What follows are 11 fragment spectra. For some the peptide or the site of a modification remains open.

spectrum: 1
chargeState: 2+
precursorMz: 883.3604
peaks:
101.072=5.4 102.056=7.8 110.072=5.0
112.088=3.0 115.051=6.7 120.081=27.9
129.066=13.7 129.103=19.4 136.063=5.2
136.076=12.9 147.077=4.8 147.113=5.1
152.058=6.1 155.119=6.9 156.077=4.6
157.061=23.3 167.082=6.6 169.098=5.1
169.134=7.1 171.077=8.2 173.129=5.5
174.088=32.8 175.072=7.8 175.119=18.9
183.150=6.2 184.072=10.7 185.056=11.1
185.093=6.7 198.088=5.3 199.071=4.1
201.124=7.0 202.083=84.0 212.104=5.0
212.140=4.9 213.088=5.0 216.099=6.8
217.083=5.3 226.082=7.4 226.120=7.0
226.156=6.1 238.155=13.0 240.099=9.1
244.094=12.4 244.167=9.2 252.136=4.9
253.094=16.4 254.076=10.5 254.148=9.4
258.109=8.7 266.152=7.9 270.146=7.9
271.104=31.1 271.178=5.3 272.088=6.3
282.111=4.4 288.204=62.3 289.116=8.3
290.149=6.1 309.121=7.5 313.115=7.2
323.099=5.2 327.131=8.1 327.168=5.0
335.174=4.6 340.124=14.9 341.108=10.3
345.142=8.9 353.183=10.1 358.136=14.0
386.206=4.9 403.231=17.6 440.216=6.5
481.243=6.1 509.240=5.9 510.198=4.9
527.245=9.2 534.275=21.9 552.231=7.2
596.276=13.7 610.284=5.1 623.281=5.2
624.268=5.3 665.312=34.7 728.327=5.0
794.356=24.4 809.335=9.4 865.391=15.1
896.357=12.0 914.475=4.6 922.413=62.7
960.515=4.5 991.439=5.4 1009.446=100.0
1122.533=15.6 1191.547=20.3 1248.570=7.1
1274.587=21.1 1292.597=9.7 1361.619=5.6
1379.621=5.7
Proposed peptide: NSSSTS(+79.97)LSGAEMMDRL
Est. probability: 0.90
Elemental formula: C65H113N20O31PS2
Mass error: +0.2 ppm
Intensity explained: 59%
Matched peaks:
1009.446 → y9
202.083 → b2
922.413 → y8
288.204 → y2
665.312 → y5
174.088 → a2
271.104 → b3-H2O
794.356 → y6
157.061 → SS-H2O internal
534.275 → y4
1191.547 → y11-H3PO4
403.231 → y3
1122.533 → y10
865.391 → y7
358.136 → b4-H2O
596.276 → y11-H3PO4++
129.066 → GA internal
185.056 → b2-NH3
184.072 → b2-H2O
1292.597 → y12-H3PO4
240.099 → GAE-H2O internal
345.142 → SGAE internal
258.109 → GAE internal
289.116 → b3
175.072 → SS internal
102.056 → Imm-E
201.124 → LS internal
216.099 → SGA internal
272.088 → b3-NH3
173.129 → LS-CO internal
101.072 → GA-CO internal
991.439 → y9-H2O
198.088 → SGA-H2O internal
271.178 → y2-NH3
386.206 → y3-NH3
147.077 → SS-CO internal
112.088 → Imm-R-NH3

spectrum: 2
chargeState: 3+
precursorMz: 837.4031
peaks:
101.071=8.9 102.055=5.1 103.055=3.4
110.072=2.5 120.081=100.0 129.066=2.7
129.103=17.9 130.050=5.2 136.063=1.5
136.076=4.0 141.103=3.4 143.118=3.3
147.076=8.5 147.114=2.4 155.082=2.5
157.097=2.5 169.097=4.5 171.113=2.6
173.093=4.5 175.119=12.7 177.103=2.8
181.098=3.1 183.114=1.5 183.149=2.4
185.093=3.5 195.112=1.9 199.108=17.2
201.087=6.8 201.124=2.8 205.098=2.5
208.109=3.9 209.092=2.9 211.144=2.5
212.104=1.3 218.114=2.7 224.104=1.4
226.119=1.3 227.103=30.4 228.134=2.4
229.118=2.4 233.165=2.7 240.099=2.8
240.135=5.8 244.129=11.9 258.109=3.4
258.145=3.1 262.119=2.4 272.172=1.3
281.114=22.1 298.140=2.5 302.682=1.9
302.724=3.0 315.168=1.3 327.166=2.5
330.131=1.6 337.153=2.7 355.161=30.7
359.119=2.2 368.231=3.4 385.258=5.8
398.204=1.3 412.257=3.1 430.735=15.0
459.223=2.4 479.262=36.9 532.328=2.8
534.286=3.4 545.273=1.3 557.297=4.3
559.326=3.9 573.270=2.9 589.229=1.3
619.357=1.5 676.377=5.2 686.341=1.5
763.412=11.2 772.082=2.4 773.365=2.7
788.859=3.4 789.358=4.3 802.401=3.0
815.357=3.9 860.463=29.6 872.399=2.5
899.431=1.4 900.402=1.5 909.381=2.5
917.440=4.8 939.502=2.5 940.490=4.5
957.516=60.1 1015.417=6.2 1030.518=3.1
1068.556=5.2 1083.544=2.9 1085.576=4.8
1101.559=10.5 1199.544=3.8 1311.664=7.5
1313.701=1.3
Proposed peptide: KT(+79.97)VTFNEDLAPEQPPSGSFPIR
Est. probability: 0.50
Also possible: KTVT(+79.97)FNEDLAPEQPPSGSFPIR (0.45)
The doubt is over which residue is modified.
Matched peaks, assuming the first:
120.081 → Imm-F
957.516 → y9
479.262 → y9++
355.161 → PEQ internal
227.103 → PE internal
860.463 → y8
199.108 → PE-CO internal
430.735 → y8++
175.119 → y1
763.412 → y7
1101.559 → b10-H3PO4
101.071 → Imm-Q
1311.664 → y12
1015.417 → b8
385.258 → y3
676.377 → y6
1068.556 → y10-NH3
102.055 → Imm-E
1085.576 → y10
917.440 → b8-H3PO4
940.490 → y9-NH3
169.097 → AP internal
559.326 → b5-H3PO4
1199.544 → b10
185.093 → PS internal
368.231 → y3-NH3
534.286 → y10-H2O++
141.103 → AP-CO internal
258.109 → EQ internal
1030.518 → b9-H3PO4
412.257 → b4-H3PO4
802.401 → b7-H3PO4
209.092 → PE-H2O internal
573.270 → PPSGSF internal
201.124 → VT internal
240.099 → EQ-H2O internal
532.328 → y4
337.153 → PEQ-H2O internal
298.140 → APE internal
205.098 → b3++
157.097 → PS-CO internal
939.502 → y9-H2O
211.144 → PI internal
459.223 → b8-H3PO4++
229.118 → DL internal
183.149 → PI-CO internal
262.119 → FN internal
359.119 → NED internal
195.112 → PP internal
183.114 → VT-H2O internal
619.357 → y5
226.119 → QP internal

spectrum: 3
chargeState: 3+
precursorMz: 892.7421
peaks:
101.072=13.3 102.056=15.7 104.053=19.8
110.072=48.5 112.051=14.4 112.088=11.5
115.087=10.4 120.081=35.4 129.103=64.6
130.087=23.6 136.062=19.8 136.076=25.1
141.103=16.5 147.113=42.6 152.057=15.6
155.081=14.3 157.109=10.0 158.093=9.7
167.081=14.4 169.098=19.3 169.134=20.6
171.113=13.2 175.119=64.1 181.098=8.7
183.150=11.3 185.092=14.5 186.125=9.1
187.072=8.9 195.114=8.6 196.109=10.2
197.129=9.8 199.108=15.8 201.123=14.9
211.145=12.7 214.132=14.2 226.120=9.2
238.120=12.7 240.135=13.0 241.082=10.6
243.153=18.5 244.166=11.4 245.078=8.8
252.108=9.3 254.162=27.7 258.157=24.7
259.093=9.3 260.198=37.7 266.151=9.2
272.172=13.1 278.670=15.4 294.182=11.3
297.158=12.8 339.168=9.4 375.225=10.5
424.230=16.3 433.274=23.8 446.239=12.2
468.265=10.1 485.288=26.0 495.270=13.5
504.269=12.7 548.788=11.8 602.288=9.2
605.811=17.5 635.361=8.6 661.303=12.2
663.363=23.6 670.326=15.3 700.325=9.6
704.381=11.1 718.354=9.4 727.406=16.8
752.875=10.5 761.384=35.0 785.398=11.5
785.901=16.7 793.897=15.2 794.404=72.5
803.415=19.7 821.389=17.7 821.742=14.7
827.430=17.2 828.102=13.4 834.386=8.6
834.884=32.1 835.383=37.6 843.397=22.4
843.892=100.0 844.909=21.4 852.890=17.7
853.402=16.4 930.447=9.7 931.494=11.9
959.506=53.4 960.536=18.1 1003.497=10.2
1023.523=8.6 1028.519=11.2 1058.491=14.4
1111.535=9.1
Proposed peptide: RTPS(+79.97)APAPAQHNELS(+79.97)PSATVEDLK
Est. probability: 0.95
Elemental formula: C107H176N32O44P2
Mass error: +1.9 ppm
Intensity explained: 29%
Matched peaks:
129.103 → y1-H2O
959.506 → y9
110.072 → Imm-H
147.113 → y1
260.198 → y2
761.384 → y14-H3PO4++
258.157 → b2
663.363 → b7-H3PO4
130.087 → y1-NH3
605.811 → b12-H3PO4++
424.230 → b4-H3PO4
102.056 → Imm-E
670.326 → b13-H3PO4++
495.270 → b5-H3PO4
101.072 → Imm-Q
240.135 → APA internal
297.158 → PAQ internal
504.269 → y4
548.788 → b11-H3PO4++
112.088 → Imm-R-NH3
1028.519 → y10-H3PO4
704.381 → y6
375.225 → y3
266.151 → PAP internal

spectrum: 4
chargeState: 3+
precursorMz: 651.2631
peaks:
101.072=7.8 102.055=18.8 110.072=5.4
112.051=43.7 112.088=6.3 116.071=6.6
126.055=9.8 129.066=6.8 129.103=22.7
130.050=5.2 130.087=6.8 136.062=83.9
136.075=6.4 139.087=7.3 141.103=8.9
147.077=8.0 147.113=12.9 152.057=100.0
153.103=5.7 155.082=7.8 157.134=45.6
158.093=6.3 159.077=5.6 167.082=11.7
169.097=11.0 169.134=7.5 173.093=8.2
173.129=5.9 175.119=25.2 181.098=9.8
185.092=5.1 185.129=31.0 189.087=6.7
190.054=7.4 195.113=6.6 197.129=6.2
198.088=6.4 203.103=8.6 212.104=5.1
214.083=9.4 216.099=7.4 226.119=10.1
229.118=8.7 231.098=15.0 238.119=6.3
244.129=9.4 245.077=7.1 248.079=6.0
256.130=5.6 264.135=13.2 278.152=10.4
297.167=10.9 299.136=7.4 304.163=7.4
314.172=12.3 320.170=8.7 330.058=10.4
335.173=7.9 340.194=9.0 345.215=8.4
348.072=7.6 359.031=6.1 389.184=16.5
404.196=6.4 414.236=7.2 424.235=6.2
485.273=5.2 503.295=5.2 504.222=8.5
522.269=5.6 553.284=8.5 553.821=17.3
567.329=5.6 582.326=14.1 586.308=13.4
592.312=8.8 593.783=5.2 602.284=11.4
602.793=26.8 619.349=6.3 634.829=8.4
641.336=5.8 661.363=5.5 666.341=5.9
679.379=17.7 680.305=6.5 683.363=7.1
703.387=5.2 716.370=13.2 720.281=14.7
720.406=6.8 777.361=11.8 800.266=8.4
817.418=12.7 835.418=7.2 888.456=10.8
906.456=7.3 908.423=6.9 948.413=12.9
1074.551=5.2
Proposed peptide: RYS(+79.97)DSEIDEPPAS(+79.97)PTK
Est. probability: 0.70
Also possible: RYSDS(+79.97)EIDEPPAS(+79.97)PTK (0.25)
The doubt is over which residue is modified.
Matched peaks, assuming the first:
129.103 → y1-H2O
102.055 → Imm-E
679.379 → y7-H3PO4
389.184 → y7++
582.326 → y6-H3PO4
147.113 → y1
948.413 → b8-H3PO4
777.361 → y7
340.194 → y7-H3PO4++
320.170 → b2
504.222 → b4-H3PO4
345.215 → y3
800.266 → b6-H2O
414.236 → y4-H3PO4
130.087 → y1-NH3
116.071 → y2-NH3++
680.305 → y6
136.075 → Imm-Y
112.088 → Imm-R-NH3
485.273 → y5-H3PO4

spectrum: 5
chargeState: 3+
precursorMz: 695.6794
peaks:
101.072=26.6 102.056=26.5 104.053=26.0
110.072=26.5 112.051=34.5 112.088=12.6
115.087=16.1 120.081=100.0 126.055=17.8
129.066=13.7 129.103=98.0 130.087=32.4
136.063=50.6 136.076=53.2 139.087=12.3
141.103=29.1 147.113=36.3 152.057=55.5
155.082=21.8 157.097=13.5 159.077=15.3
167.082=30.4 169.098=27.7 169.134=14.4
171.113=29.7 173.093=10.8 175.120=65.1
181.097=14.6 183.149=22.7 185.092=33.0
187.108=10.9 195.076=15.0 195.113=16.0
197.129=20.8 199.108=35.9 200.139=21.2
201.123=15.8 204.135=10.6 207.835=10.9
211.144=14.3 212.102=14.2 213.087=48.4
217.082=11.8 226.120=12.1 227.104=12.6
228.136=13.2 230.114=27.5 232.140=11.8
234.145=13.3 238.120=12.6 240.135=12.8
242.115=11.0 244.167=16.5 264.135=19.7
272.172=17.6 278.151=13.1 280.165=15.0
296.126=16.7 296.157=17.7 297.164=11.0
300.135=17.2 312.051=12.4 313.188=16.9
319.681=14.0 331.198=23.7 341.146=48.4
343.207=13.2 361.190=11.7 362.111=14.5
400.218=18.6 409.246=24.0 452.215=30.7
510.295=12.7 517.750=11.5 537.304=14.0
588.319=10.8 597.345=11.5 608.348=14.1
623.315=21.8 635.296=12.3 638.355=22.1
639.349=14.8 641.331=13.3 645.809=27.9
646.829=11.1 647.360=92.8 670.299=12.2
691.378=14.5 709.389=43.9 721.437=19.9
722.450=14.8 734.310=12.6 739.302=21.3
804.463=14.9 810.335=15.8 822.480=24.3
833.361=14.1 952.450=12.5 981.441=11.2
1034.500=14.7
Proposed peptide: TPPTIQAILPDQAGPSS(+79.97)PSK
Est. probability: 0.85
Also possible: TPPTIQAILPDQAGPS(+79.97)SPSK (0.15)
The doubt is over which residue is modified.
Elemental formula: C88H146N23O33P
Mass error: -1.3 ppm
Intensity explained: 25%
Matched peaks, assuming the first:
129.103 → y1-H2O
709.389 → b7
147.113 → y1
199.108 → b2
130.087 → y1-NH3
171.113 → a2
101.072 → Imm-Q
822.480 → b8
331.198 → y3
638.355 → b6
739.302 → y7
400.218 → y4-H3PO4
296.157 → b3
313.188 → y3-H2O
810.335 → y8
804.463 → b8-H2O
181.097 → b2-H2O
691.378 → b7-H2O
157.097 → y3-H2O++
234.145 → y2
641.331 → y7-H3PO4
278.151 → b3-H2O
510.295 → b5

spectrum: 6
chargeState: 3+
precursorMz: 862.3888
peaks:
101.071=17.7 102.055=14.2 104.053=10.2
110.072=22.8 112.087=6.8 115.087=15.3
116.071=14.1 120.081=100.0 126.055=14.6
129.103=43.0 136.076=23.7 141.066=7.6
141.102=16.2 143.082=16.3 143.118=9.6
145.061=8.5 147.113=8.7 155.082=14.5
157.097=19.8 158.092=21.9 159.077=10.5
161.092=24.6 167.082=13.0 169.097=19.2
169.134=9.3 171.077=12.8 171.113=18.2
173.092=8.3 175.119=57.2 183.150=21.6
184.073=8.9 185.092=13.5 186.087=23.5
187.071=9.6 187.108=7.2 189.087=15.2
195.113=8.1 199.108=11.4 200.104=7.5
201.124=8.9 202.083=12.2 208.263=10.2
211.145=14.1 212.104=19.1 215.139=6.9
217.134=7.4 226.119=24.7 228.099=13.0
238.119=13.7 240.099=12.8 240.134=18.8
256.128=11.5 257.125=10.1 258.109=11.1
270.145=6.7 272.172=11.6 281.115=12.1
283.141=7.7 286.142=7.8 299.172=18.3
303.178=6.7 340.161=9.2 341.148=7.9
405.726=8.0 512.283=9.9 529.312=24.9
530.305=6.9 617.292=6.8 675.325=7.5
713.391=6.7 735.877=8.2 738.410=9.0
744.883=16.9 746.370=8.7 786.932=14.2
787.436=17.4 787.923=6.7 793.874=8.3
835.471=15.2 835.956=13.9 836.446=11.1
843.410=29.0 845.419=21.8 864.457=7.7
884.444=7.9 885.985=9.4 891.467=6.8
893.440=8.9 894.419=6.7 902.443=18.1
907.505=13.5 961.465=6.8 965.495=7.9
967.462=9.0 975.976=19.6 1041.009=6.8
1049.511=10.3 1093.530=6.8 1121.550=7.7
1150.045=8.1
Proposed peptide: TSGGSFFNSNPNRSS(+79.97)TSTFPGTVR
Est. probability: 0.45
Also possible: TSGGSFFNSNPNRS(+79.97)STSTFPGTVR (0.40); TSGGSFFNSNPNRSST(+79.97)STFPGTVR (0.05)
The doubt is over which residue is modified.
Matched peaks, assuming the first:
120.081 → Imm-F
175.119 → y1
529.312 → y5
161.092 → a2
158.092 → y1-NH3
845.419 → y16-H3PO4++
975.976 → y18-H3PO4++
902.443 → y17-H3PO4++
744.883 → y14-H3PO4++
189.087 → b2
238.119 → PGT-H2O internal
228.099 → b3-H2O
171.077 → b2-H2O
202.083 → SGG internal
256.128 → PGT internal
1049.511 → y19-H3PO4++
512.283 → y5-NH3
184.073 → SGG-H2O internal
793.874 → y14++
1150.045 → y22-H3PO4++
965.495 → y9
1121.550 → y11-H3PO4
864.457 → y8
112.087 → Imm-R-NH3
894.419 → y16++

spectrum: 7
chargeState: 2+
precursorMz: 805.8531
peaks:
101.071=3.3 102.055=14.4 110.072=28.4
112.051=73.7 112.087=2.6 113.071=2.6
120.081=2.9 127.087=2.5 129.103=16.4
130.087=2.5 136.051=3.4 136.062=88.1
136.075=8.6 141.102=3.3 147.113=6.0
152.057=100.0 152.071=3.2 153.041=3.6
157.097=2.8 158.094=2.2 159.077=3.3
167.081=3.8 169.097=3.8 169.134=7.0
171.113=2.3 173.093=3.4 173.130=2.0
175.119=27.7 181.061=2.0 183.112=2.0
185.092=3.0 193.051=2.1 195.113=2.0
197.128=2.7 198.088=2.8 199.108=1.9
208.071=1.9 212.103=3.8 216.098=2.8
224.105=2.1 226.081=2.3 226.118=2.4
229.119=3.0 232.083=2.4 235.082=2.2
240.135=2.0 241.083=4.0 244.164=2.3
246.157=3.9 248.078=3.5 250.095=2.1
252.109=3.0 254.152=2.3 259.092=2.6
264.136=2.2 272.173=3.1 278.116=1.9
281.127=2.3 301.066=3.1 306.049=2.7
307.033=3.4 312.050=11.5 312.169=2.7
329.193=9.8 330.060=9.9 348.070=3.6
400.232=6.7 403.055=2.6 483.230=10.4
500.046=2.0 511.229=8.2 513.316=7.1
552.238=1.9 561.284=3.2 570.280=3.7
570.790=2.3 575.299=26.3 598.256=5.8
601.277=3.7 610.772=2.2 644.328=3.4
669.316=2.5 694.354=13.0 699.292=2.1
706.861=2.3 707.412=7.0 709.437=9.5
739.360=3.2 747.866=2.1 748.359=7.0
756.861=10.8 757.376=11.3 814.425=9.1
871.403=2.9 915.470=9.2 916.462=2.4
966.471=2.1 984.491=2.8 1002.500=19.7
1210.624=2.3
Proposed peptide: ASTNHSTGLS(+79.97)PTMAR
Est. probability: 0.95
Elemental formula: C61H104N21O26PS
Mass error: -0.2 ppm
Intensity explained: 23%
Matched peaks:
110.072 → Imm-H
175.119 → y1
575.299 → y5
1002.500 → y10-H3PO4
756.861 → parent-H3PO4++
483.230 → a5
915.470 → y9-H3PO4
814.425 → y8-H3PO4
511.229 → b5
598.256 → b6
246.157 → y2
570.280 → y11-H3PO4++
644.328 → y6-H3PO4
159.077 → b2
112.087 → Imm-R-NH3
158.094 → y1-NH3
610.772 → y11-NH3++

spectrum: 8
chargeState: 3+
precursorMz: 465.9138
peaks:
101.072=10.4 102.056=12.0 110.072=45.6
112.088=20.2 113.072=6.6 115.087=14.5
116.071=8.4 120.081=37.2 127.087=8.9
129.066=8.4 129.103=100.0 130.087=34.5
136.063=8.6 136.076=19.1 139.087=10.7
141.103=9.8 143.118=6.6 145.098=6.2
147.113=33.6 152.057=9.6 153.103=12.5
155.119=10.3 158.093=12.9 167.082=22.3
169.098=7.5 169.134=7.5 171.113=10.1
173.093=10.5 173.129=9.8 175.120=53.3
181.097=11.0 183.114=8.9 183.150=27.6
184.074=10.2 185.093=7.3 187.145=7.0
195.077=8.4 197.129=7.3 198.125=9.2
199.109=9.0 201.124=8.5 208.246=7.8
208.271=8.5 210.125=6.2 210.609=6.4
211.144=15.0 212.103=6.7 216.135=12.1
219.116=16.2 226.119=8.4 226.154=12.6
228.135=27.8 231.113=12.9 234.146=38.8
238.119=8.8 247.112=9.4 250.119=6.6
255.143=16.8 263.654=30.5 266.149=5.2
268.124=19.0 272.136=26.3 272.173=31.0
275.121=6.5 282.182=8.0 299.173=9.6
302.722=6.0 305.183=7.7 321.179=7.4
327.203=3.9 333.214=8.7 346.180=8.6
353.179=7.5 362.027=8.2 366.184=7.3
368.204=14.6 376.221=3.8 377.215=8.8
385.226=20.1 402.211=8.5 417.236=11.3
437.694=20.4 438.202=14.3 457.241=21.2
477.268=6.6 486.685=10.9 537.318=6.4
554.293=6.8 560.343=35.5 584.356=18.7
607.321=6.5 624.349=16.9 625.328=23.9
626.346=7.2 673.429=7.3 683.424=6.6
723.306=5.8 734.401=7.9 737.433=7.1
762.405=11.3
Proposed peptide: KSTAS(+79.97)PAIGGLVSK
Est. probability: 0.80
Also possible: KS(+79.97)TASPAIGGLVSK (0.10); KST(+79.97)ASPAIGGLVSK (0.05)
The doubt is over which residue is modified.
Matched peaks, assuming the first:
129.103 → y1-H2O
234.146 → y2
560.343 → y6
130.087 → y1-NH3
147.113 → y1
625.328 → b7-H3PO4
457.241 → b5-H3PO4
438.202 → b9-H2O++
216.135 → b2
299.173 → b3-H2O
198.125 → b2-H2O
199.109 → b2-NH3
333.214 → y3
673.429 → y7
554.293 → b6-H3PO4
723.306 → b7

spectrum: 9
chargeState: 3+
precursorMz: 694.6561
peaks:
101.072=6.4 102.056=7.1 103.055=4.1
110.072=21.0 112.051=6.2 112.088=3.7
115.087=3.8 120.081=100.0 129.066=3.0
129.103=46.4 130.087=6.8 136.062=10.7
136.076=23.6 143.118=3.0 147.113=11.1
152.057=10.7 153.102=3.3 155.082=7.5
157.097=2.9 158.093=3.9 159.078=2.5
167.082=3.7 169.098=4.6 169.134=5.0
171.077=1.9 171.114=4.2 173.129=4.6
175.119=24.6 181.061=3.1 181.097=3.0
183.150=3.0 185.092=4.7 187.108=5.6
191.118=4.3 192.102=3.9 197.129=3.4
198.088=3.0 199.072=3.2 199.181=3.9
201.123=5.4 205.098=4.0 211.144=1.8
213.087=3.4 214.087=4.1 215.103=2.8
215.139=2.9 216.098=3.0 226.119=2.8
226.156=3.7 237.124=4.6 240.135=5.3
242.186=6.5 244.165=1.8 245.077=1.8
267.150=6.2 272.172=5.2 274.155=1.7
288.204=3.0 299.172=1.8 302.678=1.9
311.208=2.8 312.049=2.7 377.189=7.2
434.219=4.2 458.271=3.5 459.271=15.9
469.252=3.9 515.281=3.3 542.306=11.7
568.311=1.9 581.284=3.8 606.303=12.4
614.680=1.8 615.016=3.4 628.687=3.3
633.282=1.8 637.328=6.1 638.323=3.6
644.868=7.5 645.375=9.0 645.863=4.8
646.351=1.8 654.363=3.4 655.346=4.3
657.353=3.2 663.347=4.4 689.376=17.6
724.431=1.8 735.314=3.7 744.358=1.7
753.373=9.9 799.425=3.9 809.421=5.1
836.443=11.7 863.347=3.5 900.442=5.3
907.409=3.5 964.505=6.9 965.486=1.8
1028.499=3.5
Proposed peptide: KLSEQS(+79.97)PGFGAFFM(+15.99)GNIR
Est. probability: 0.80
Also possible: KLS(+79.97)EQSPGFGAFFM(+15.99)GNIR (0.20)
The doubt is over which residue is modified.
Matched peaks, assuming the first:
120.081 → Imm-F
175.119 → y1
689.376 → y6-CH4SO
459.271 → y4
606.303 → y5
836.443 → y7-CH4SO
542.306 → y5-CH4SO
753.373 → y6
377.189 → y6++
102.056 → Imm-E
964.505 → y9-CH4SO
242.186 → b2
101.072 → Imm-Q
900.442 → y7
809.421 → b8-H3PO4
655.346 → b6-H3PO4
158.093 → y1-NH3
112.088 → Imm-R-NH3
735.314 → b6-H2O
1028.499 → y9
288.204 → y2
311.208 → b3-H2O
568.311 → b5-H2O

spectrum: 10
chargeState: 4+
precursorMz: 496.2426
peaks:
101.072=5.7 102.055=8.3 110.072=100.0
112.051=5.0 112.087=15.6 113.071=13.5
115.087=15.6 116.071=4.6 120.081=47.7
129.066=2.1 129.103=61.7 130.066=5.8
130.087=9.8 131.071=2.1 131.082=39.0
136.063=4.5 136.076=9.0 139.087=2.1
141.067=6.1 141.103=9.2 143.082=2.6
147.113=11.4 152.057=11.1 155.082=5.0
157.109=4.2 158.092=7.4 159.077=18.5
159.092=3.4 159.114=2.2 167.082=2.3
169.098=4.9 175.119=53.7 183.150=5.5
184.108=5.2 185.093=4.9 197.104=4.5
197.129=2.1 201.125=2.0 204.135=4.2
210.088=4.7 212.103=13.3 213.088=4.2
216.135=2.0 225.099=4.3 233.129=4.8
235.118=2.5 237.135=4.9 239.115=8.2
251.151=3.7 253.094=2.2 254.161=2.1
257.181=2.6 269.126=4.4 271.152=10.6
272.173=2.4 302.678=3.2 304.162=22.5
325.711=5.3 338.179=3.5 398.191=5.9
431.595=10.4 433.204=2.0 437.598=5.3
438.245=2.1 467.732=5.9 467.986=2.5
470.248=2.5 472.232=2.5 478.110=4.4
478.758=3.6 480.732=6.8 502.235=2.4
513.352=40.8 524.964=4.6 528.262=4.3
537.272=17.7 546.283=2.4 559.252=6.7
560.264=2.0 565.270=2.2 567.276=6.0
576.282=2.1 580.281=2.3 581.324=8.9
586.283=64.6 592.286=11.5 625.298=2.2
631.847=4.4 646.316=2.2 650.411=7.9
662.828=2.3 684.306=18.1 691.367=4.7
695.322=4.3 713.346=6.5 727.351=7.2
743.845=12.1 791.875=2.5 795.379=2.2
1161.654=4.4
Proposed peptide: SAASS(+79.97)VHTPDEGLHPLKR
Est. probability: 0.30
Also possible: SAAS(+79.97)SVHTPDEGLHPLKR (0.30); S(+79.97)AASSVHTPDEGLHPLKR (0.15); SAASSVHT(+79.97)PDEGLHPLKR (0.10)
The doubt is over which residue is modified.
Matched peaks, assuming the first:
110.072 → Imm-H
175.119 → y1
513.352 → y4
131.082 → a2
159.077 → b2
112.087 → Imm-R-NH3
212.103 → b3-H2O
581.324 → y10++
102.055 → Imm-E
650.411 → y5
158.092 → y1-NH3
141.067 → b2-H2O
325.711 → y5++
691.367 → y12-H2O++
631.847 → y11++
157.109 → y1-H2O
257.181 → y4++

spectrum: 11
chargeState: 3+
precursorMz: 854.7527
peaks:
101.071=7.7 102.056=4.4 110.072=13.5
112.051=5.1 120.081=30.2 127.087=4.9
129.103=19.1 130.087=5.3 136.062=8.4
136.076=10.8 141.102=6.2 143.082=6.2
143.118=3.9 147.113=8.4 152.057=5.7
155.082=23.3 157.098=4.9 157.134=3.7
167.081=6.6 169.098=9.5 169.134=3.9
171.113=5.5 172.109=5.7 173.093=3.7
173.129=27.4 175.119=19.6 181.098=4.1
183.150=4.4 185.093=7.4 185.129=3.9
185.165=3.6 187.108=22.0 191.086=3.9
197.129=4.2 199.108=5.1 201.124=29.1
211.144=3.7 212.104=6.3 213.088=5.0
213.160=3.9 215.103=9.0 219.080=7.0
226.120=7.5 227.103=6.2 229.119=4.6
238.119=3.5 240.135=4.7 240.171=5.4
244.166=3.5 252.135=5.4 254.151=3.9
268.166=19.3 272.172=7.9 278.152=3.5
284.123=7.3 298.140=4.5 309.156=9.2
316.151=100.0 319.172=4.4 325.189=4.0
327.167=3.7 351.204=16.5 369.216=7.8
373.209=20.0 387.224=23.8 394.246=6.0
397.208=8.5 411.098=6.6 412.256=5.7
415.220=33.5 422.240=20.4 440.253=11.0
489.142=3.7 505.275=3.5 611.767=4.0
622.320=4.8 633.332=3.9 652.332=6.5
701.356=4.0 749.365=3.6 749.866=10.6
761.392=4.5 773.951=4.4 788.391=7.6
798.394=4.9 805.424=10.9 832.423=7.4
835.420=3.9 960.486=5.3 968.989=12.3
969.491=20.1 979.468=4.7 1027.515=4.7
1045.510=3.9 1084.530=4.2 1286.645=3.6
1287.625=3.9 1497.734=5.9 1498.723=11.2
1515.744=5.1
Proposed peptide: SLDVIPGLTAPNSTAGS(+79.97)ISGRDPEK
Est. probability: 0.65
Also possible: SLDVIPGLTAPNST(+79.97)AGSISGRDPEK (0.10); SLDVIPGLT(+79.97)APNSTAGSISGRDPEK (0.10); SLDVIPGLTAPNS(+79.97)TAGSISGRDPEK (0.10)
The doubt is over which residue is modified.
Matched peaks, assuming the first:
316.151 → b3
415.220 → b4
201.124 → b2
173.129 → a2
387.224 → a4
187.108 → y3++
969.491 → y20-H3PO4++ 13C
373.209 → y3
268.166 → IPG internal
129.103 → y1-H2O
968.989 → y20-H3PO4++
440.253 → PGLTA internal
397.208 → b4-H2O
147.113 → y1
369.216 → PGLT internal
788.391 → y7
1497.734 → y15-H3PO4
130.087 → y1-NH3
1027.515 → y10-H3PO4
298.140 → b3-H2O
102.056 → Imm-E
701.356 → y6
835.420 → y17-H3PO4++
749.365 → y15-H3PO4++
1286.645 → y13-H3PO4

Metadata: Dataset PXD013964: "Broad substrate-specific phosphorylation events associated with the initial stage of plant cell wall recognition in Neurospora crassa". Sample from Neurospora crassa. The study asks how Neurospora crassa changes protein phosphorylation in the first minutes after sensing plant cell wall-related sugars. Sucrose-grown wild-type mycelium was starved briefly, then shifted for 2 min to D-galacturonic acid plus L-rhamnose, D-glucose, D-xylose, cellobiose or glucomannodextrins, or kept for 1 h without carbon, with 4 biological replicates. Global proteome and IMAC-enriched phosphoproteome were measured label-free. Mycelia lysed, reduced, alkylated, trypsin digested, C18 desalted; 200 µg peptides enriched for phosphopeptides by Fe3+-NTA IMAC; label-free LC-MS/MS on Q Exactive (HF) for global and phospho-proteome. Enzyme: trypsin.